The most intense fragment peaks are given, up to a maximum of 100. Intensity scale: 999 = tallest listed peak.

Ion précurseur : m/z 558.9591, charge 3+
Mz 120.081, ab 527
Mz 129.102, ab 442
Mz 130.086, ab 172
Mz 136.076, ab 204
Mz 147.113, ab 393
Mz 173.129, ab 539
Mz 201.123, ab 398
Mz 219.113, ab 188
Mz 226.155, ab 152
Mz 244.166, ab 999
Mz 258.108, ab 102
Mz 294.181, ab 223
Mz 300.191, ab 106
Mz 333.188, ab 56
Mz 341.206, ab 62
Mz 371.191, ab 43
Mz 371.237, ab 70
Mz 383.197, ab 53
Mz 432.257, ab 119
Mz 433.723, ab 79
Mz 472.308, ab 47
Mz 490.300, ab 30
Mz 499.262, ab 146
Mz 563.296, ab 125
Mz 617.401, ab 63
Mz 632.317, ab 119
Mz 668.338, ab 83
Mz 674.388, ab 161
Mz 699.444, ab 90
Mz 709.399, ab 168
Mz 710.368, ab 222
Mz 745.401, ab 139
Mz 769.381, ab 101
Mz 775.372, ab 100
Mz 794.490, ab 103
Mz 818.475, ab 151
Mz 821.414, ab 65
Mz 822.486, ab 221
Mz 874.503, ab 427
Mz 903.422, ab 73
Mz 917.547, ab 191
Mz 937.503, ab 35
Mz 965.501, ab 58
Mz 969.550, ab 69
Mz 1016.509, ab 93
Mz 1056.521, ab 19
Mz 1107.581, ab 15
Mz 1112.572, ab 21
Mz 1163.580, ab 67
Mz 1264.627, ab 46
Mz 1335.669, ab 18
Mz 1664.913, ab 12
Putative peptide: TPVRGEEPVFMVTGR (90%)
Chemical formula: C73H119N21O22S
Theoretical neutral mass: 1673.8559 Da
Error: -0.3 ppm
Share of listed intensity explained: 16%
Bonds covered: 6 of 14
Measured neutral mass: 1673.855 Da
Stretches of unproven order: T1-E7, T13-R15
What each peak is: {"y3": 333.188, "y4": 432.257, "y5": 563.296, "y6": 710.368, "b7": 769.381, "b8++": 433.723, "b9": 965.501, "b10": 1112.572, "imm. F": 120.081}
Likely interfering peptide: GGLRDPLIFK, charge 2, m/z 558.33; its peaks: y1 147.113, y2 294.181, b5 499.262, y5 617.401, b7 709.399, b8 822.486, b9 969.550

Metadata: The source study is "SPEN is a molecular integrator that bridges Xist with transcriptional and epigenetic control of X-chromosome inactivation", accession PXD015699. The sample comes from Mus musculus. Recorded for this sample: material: nuclear extract; extract: GFP-trap immunoprecipitate. The proteins underwent trypsin digestion. Mass spectrometer: Q Exactive HF-X. Fragmentation method: HCD.